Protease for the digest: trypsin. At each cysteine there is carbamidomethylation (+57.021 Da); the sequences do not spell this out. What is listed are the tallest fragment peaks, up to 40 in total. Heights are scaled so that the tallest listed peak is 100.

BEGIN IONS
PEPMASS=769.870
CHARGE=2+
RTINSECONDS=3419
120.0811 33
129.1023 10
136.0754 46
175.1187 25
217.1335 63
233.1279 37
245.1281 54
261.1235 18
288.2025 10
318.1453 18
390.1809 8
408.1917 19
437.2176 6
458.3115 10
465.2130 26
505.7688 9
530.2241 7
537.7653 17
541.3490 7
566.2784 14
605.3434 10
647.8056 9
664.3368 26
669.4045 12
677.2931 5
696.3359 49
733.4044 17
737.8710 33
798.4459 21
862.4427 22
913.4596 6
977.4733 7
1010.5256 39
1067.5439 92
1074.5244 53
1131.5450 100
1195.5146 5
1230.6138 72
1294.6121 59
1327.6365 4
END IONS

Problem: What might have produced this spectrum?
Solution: FPYGPDEQM[+15.9949]GIIR (confidence 99%)

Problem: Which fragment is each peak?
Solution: 120.0811 (immonium F); 136.0754 (immonium Y); 175.1187 (y1+); 217.1335 (a2+); 233.1279 (internal PY-CO); 245.1281 (b2+); 261.1235 (internal PY); 288.2025 (y2+); 318.1453 (internal PYG); 390.1809 (b3-H2O+); 408.1917 (b3+); 437.2176 (a4+); 458.3115 (y4+); 465.2130 (b4+); 505.7688 (y9-CH4SO++); 530.2241 (internal PYGPD); 537.7653 (y9++); 541.3490 (y5-CH4SO+); 566.2784 (y10++); 605.3434 (y5+); 647.8056 (y11++); 664.3368 (y12-CH4SO++); 669.4045 (y6-CH4SO+); 677.2931 (b6+); 696.3359 (y12++); 733.4044 (y6+); 737.8710 (precursor-CH4SO++); 798.4459 (y7-CH4SO+); 862.4427 (y7+); 977.4733 (y8+); 1010.5256 (y9-CH4SO+); 1067.5439 (y10-CH4SO+); 1074.5244 (y9+); 1131.5450 (y10+); 1230.6138 (y11-CH4SO+); 1294.6121 (y11+)

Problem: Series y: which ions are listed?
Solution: y1, y2, y4, y5, y6, y7, y8, y9, y10, y11 and y12.